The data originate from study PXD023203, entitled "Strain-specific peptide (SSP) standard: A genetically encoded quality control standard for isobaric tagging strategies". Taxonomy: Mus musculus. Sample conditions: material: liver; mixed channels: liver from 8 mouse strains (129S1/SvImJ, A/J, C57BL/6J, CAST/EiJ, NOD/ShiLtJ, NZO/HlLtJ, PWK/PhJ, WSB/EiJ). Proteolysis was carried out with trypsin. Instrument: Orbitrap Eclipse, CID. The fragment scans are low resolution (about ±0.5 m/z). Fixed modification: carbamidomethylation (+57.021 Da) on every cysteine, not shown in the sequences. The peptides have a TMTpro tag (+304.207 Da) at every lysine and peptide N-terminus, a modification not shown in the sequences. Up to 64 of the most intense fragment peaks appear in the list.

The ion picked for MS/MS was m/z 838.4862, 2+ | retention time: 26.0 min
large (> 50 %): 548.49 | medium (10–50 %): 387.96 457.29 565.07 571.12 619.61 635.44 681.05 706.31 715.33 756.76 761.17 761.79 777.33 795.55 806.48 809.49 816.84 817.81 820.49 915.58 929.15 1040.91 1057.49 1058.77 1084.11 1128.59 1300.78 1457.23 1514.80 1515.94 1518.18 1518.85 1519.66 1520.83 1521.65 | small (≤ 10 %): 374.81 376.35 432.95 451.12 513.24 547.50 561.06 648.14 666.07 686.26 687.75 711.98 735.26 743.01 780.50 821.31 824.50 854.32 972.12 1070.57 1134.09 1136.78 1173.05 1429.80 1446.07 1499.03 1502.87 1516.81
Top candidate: AQAS[Formyl]APAQAPK
Assignment confidence: high, 85%
Lower-ranked matches: something unlisted [very low, 15%]
Mods: formylation on S4 | Chemical formula: C61[13C]14H124N16[15N]4O22 | Calculated monoisotopic mass: 1674.9550 Da | Explained intensity: 27% | Protein: Large ribosomal subunit protein eL29 (Rpl29, P47915) | Species: Mus musculus | Observed mass: 1674.958 Da | Order not shown by the fragments: Q2-A5, P6-Q8
Labelled peaks:
376.35	b1
451.12	y1
547.50	a3
548.49	y2
619.61	y3
915.58	y6
1057.49	b8
1128.59	b9
1300.78	y10